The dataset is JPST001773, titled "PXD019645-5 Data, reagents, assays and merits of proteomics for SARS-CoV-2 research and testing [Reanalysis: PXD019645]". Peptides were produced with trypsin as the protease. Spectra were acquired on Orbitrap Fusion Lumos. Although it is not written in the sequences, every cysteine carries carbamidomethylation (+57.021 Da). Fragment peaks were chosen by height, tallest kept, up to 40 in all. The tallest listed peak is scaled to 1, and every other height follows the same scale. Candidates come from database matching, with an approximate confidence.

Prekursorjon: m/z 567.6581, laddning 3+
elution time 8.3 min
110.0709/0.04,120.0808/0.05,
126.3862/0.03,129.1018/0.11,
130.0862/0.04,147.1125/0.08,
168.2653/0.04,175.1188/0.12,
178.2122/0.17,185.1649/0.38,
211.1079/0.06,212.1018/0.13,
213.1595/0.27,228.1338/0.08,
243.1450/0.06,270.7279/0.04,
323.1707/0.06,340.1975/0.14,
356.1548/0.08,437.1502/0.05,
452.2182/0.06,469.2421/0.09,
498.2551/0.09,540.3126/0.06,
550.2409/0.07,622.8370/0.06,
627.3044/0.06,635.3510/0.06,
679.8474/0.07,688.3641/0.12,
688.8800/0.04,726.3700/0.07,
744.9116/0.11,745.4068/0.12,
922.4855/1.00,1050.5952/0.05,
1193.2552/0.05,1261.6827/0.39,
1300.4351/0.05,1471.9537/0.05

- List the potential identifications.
  IVLNPNKPVVEWHR [near certain, 99%]

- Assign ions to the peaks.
  922.49 y7, 1261.68 y10, 185.16 a2, 213.16 b2, 340.20 int. PNK, 212.10 int. NP, 745.41 y12(2+) isotope, 688.36 y11(2+), 175.12 y1, 744.91 y12(2+), 498.26 y3, 228.13 int. LN, 726.37 y5, 679.85 y11-17(2+), 622.84 y10-17(2+), 627.30 y4, 243.15 int. NK, 1050.60 y8, 110.07 imm H